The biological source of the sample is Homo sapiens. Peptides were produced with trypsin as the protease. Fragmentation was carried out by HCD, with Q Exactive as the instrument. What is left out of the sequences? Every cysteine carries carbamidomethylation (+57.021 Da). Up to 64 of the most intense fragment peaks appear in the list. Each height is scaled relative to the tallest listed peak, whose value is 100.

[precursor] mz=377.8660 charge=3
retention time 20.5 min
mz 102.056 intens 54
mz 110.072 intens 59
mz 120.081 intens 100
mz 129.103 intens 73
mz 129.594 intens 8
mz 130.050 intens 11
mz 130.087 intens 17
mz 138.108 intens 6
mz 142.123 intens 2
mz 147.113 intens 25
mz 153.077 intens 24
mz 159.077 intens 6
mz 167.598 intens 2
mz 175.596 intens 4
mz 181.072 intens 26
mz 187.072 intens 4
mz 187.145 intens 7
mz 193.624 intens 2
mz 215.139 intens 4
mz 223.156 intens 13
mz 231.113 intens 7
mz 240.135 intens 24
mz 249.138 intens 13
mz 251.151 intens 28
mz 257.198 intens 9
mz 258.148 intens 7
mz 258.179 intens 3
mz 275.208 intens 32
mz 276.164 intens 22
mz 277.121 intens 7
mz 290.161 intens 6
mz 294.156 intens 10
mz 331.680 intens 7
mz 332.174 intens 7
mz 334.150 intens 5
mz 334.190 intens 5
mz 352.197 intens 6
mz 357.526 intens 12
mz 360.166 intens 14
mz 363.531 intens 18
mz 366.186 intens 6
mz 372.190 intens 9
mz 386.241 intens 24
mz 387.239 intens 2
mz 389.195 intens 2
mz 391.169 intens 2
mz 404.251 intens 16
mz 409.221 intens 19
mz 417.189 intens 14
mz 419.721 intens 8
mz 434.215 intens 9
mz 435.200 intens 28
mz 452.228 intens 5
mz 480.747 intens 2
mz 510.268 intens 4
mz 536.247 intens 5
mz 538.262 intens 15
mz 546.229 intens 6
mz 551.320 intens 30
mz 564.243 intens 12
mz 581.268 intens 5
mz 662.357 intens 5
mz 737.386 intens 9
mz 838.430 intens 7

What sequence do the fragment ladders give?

Precursor: m/z 377.8660; charge: 3+; neutral mass: 1130.576 Da.

Series: y; read from: C-terminus; start: water plus a proton (19.018):
y1 147.113: +128.095 = K
y2 275.208: +128.095 = K
y3 404.251: +129.043 = E
y4 551.320: +147.069 = F
y? 737.386: +186.066 = a gap consistent with W, or A + D, or E + G
y? 838.430: +101.044 = T
From the last y ion to the whole peptide (MH+): 293.15 = a gap consistent with H + R

From a start of one proton (1.007), the b ions read from the N-terminal end:
b1 181.072: +180.065 = H with the terminal +43.01
b2 294.156: +113.084 = L/I
b4 452.228: +158.072 = a gap consistent with A + S, or G + T
b5 581.268: +129.040 = E

b 452.228 plus y 737.386 differs from the neutral mass plus two protons by 57.02 = G

Calculated mass 1130.572 Da; matched peptide [Carbamyl]-HLTGEFEKK. Note that the steps do not separate L from I.

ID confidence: high
Assignments:
- immonium E, 102.056
- immonium H, 110.072
- immonium F, 120.081
- y1-H2O, 129.103
- y2-NH3²⁺, 129.594
- y1-NH3, 130.087
- y2²⁺, 138.108
- y1, 147.113
- a1, 153.077
- int(TG), 159.077
- b1, 181.072
- int(GE), 187.072
- int(LT-CO), 187.145
- y3-H2O²⁺, 193.624
- int(LT), 215.139
- y2-H2O, 257.198
- y2-NH3, 258.179
- y2, 275.208
- y4²⁺, 276.164
- int(EF), 277.121
- b2, 294.156
- y5-H2O²⁺, 331.680
- y5-NH3²⁺, 332.174
- parent-NH3³⁺, 372.190
- y3-H2O, 386.241
- y3, 404.251
- y7²⁺, 419.721
- b4-H2O, 434.215
- b4, 452.228
- y4, 551.320
- b5, 581.268
- y5-H2O, 662.357
- y6, 737.386
- y7, 838.430